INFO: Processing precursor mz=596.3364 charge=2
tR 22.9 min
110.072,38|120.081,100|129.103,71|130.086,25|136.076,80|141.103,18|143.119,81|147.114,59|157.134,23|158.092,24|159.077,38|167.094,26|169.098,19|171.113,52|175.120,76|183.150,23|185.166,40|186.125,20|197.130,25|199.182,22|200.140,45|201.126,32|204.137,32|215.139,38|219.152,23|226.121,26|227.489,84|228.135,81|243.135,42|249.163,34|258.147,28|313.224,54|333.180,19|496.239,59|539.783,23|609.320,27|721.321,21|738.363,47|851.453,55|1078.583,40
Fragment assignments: 147.114 y1+, 333.180 y2+, 496.239 y3+, 609.320 y4+, 738.363 y5+, 851.453 y6+, 1078.583 y9+, 539.783 y9++, 171.113 b2+, 228.135 b3+, 129.103 y1-H2O+, 130.086 y1-NH3+, 143.119 a2+, 200.140 a3+, 215.139 IE-CO internal, 243.135 IE internal, 136.076 imm Y
Best hit: LGGIIEIYE(+57.02)K
Probability: 75%

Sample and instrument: Protein cleavage by trypsin. Instrument = Q Exactive HF; fragmentation = HCD.